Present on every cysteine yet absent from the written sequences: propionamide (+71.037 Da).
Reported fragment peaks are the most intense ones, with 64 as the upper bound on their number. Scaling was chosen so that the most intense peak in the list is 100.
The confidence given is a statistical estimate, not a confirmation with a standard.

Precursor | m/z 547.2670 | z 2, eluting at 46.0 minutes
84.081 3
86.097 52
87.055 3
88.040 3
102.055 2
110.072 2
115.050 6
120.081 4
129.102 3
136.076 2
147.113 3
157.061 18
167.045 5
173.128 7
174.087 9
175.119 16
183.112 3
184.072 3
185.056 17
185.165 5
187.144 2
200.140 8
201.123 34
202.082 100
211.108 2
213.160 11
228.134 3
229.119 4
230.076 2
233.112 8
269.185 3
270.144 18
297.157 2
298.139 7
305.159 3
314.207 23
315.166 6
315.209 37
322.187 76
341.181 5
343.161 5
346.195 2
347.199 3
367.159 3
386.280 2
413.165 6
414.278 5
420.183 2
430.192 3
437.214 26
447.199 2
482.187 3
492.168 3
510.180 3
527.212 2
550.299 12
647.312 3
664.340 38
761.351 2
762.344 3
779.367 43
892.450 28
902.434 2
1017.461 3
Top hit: SNLDNIDFR
Confidence in the match: confident
Modified residues: none; Elemental formula: C46H72N14O17; Calculated monoisotopic mass: 1092.5200 Da; Error: -0.5 ppm; Share of listed intensity explained: 73%; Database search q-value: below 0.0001; Order not fixed by the main ion series: S1-N2
Ions assigned:
* 86.097 = imm L/I
* 87.055 = imm N
* 88.040 = imm D
* 120.081 = imm F
* 174.087 = a2
* 175.119 = y1
* 184.072 = b2-H2O
* 185.056 = b2-NH3
* 200.140 = internal-NL-CO
* 201.123 = internal-LD-CO
* 202.082 = b2
* 228.134 = internal-NL
* 229.119 = internal-LD
* 230.076 = internal-DN
* 297.157 = b3-H2O
* 298.139 = b3-NH3
* 305.159 = y2-NH3
* 315.166 = b3
* 322.187 = y2
* 343.161 = internal-NLD
* 413.165 = b4-NH3
* 420.183 = y3-NH3
* 430.192 = b4
* 437.214 = y3
* 527.212 = b5-NH3
* 550.299 = y4
* 647.312 = y5-NH3
* 664.340 = y5
* 761.351 = y6-H2O
* 762.344 = y6-NH3
* 779.367 = y6
* 892.450 = y7

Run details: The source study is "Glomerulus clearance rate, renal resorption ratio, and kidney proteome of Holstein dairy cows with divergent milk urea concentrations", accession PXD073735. The biological material was derived from Bos taurus. Sample details: strain: German Holstein; material: kidney cortex and medulla; medium: total mixed ration, 15% crude protein. For digestion, trypsin was used. Mass spectrometer: Q Exactive HF.